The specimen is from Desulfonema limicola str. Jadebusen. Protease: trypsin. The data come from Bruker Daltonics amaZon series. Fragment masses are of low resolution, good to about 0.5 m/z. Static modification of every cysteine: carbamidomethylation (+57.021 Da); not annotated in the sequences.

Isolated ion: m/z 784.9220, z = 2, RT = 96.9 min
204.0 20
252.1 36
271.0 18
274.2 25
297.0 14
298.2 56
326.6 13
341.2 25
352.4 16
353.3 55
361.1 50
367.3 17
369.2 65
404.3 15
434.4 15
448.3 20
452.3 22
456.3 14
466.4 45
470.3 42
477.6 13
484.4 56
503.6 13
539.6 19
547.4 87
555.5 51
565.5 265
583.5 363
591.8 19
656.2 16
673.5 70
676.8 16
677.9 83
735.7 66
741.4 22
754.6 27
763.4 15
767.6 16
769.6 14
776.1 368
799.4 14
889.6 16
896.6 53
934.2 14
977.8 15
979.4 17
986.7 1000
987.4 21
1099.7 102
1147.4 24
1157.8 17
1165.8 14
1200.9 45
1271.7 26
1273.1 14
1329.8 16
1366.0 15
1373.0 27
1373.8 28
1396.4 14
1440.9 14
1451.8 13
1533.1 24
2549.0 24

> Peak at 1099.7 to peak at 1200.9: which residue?
The match is threonine (T): gap 101.2, residue mass 101.0.

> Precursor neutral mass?
Taking the proton mass 1.00728 off the m/z and then multiplying by 2 gives 1567.829 Da.

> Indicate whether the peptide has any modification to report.
No modifications to list.

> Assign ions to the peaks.
y4 (404.3) | y7 (673.5) | y10 (986.7) | y11 (1099.7) | y12 (1200.9) | y13 (1271.7) | y14 (1373.0) | y15²⁺ (735.7) | b3 (298.2) | b4 (369.2) | b5 (470.3) | b6 (583.5) | b9 (896.6) | b12 (1165.8) | y14-H2O²⁺ (677.9) | b5-H2O (452.3) | b6-H2O (565.5) | a4 (341.2) | a6 (555.5) | prec-H2O²⁺ (776.1) | y14+i (1373.8)

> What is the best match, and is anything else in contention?
VPTATIPTDVAVAEGK [near certain]

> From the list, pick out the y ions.
y4, y7, y10, y11, y12, y13, y14 and y15.

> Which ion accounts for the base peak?
It is y10 at m/z 986.7: the last 10 residues (PTDVAVAEGK), charge 1+.